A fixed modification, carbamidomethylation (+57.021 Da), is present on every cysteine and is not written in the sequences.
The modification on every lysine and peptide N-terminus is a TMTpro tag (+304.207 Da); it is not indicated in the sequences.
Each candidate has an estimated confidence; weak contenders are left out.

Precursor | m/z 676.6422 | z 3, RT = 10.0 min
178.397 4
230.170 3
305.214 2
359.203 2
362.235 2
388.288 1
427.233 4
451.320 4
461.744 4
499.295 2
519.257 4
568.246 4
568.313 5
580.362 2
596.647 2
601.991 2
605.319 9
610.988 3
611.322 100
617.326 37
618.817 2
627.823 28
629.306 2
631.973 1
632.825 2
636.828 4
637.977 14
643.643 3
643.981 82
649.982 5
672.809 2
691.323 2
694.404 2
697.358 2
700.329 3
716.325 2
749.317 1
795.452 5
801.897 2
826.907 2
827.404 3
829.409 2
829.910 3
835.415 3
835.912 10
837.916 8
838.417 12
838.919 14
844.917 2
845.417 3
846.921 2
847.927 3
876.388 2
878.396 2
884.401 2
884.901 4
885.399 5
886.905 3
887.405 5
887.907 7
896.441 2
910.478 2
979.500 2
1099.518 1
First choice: GHS[+79.9663]ERS[+79.9663]DTNEK (prob. 99%)
Modified residues: phosphorylation on S3 and phosphorylation on S6 | Elemental formula: C64[13C]14H130N20[15N]4O34P2 | Calculated monoisotopic mass: 2026.9008 Da | Precursor error: +2.0 ppm | Share of listed intensity explained: 27% | Bond coverage: 7 of 10 | Protein: NK-tumor recognition protein (NKTR, P30414) | Location: 258-268
Identified fragments: 643.981: precursor-H3PO4+++ | 795.452: y4 | 568.313: b3-H3PO4 | 568.246: b7-H3PO4++ | 451.320: y1 | 427.233: b5-H3PO4++ | 672.809: y8-H2O++ | 694.404: y3 | 910.478: y5 | 632.825: y8-H3PO4++ | 305.214: whole tag | 580.362: y2 | 499.295: b2 | 362.235: b1 | 979.500: y6-H3PO4 | 697.358: b4-H3PO4 | 716.325: y9-H3PO4++

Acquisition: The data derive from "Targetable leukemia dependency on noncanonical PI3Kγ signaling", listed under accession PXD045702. Sample species: Homo sapiens. Proteolytic enzyme: trypsin. Fragmentation: HCD; instrument: Orbitrap Fusion Lumos.